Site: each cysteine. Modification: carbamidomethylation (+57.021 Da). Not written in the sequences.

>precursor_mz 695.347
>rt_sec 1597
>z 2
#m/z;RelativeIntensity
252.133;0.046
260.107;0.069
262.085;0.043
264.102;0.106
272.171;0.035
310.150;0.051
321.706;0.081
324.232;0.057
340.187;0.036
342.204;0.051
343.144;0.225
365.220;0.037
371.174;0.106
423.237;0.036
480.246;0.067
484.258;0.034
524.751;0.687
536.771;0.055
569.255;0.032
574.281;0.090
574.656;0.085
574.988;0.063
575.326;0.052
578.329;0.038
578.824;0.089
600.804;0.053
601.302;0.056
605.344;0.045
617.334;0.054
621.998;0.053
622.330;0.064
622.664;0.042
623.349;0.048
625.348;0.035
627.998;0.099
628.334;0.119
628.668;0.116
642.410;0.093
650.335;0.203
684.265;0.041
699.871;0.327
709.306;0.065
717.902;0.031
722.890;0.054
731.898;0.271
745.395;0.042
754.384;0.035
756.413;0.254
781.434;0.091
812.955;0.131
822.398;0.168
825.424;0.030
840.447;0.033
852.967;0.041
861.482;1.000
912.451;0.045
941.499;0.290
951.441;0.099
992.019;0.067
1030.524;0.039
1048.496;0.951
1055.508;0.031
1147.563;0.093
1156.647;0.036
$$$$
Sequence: EIVPELNDDFAK
How sure: 0.99
Close rivals: none
Share of listed intensity explained: 31%
Cleavages seen: 7 of 11
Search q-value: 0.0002
Observed mass: 1388.679 Da
Fragment ions:
340.187: PEL internal
342.204: b3+
365.220: y3+
480.246: y4+
524.751: y9++
569.255: PELND internal
574.281: y10++
709.306: y6+
822.398: y7+
951.441: y8+
1048.496: y9+
1147.563: y10+

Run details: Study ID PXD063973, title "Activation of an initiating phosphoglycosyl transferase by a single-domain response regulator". The sample is from Myxococcus xanthus DK 1622. Conditions of this sample: strain: DK1622 background; material: cells. Proteolysis: trypsin. These are HCD spectra acquired on Orbitrap Exploris 480.